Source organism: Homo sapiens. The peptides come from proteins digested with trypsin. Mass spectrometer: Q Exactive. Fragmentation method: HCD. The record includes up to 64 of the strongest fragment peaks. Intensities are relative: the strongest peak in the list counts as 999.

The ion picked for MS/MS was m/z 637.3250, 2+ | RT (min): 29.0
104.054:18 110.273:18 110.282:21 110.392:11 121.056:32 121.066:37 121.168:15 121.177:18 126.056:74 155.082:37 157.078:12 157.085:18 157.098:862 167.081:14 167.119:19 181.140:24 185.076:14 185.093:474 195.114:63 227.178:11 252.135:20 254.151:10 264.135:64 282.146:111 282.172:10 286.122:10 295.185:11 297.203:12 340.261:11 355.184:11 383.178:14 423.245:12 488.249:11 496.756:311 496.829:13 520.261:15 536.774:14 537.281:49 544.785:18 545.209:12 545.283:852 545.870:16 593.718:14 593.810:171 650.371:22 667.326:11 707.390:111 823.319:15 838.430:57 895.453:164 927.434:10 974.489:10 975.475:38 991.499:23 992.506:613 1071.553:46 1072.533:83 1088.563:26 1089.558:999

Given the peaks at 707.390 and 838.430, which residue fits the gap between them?
The distance between the peaks is 131.040, which fits the residue mass of methionine (M), 131.040.

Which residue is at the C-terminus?
Arginine (R)

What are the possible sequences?
SPPPGMGLNQNR[Label:13C(6)]
Confidence: almost certain, 99%
Close rivals: none close

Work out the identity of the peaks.
1089.558	y10+
157.098	a2+
545.283	y10++
992.506	y9+
185.093	b2+
496.756	y9++
593.810	y11++
895.453	y8+
707.390	y6+
282.146	b3+
1072.533	y10-NH3+
264.135	b3-H2O+
195.114	PP internal
838.430	y7+
537.281	y4+
975.475	y9-NH3+
155.082	PG internal
181.140	y1+
650.371	y5+
252.135	PPG internal
167.119	PP-CO internal
104.054	imm(M)
520.261	y4-NH3+
383.178	PPGM internal
167.081	b2-H2O+
536.774	y10-NH3++
423.245	y3+
295.185	y2+
286.122	PGM internal
254.151	a3+